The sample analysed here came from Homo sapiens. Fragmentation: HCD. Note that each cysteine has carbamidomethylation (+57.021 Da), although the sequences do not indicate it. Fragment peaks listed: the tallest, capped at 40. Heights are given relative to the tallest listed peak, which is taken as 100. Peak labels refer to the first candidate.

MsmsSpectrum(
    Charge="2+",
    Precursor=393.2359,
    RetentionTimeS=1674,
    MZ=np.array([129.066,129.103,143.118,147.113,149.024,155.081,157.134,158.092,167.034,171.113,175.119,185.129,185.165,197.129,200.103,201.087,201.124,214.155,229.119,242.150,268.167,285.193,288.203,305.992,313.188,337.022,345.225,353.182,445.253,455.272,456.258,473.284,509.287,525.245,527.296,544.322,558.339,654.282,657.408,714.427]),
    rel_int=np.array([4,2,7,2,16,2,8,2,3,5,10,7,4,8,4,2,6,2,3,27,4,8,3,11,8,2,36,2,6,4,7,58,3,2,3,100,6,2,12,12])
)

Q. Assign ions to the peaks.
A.
175.119 y1
288.203 y2
345.225 y3
473.284 y4
544.322 y5
657.408 y6
714.427 y7
129.066 b2
242.150 b3
313.188 b4
158.092 y1-NH3
455.272 y4-H2O
456.258 y4-NH3
527.296 y5-NH3
214.155 a3
285.193 a4
143.118 GL-CO internal
157.134 LA-CO internal
171.113 GL internal
185.129 LA internal
200.103 AQ internal

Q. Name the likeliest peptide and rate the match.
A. AGLAQGLR (confidence 95%)

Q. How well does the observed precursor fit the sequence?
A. The computed m/z is 393.2350; the error is therefore +2.2 ppm.

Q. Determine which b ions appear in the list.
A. b2, b3 and b4.